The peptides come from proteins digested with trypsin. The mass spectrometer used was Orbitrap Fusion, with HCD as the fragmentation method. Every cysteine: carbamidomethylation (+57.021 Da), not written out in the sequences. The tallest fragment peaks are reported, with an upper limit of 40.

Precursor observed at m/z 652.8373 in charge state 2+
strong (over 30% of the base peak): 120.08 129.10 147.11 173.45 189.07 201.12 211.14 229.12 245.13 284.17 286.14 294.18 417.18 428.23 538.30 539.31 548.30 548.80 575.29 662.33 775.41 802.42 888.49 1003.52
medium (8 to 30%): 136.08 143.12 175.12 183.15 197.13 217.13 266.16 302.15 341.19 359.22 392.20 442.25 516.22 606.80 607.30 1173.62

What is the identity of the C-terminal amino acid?
K, lysine.

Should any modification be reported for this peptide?
No.

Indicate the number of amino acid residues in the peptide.
Number of residues: 12.

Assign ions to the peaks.
| m/z | ion |
|---|---|
| 147.11 | y1+ |
| 284.17 | y2+ |
| 341.19 | y3+ |
| 428.23 | y4+ |
| 575.29 | y5+ |
| 662.33 | y6+ |
| 775.41 | y7+ |
| 888.49 | y8+ |
| 1003.52 | y9+ |
| 1173.62 | y11+ |
| 189.07 | b2+ |
| 302.15 | b3+ |
| 417.18 | b4+ |
| 129.10 | y1-H2O+ |
| 266.16 | y2-H2O+ |
| 201.12 | internal LS |
| 229.12 | internal ID |
| 286.14 | internal GID |
| 120.08 | Imm-F |

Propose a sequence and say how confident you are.
MGIDLLSFSGHK - very strong, 99%

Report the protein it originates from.
Cysteine desulfurase (nifS, D5RE20), residues 190 to 201.

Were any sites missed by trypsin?
Zero missed sites.

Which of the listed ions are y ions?
y1, y2, y3, y4, y5, y6, y7, y8, y9 and y11.

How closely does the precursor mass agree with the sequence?
The error is +0.5 ppm relative to the theoretical m/z of 652.8370.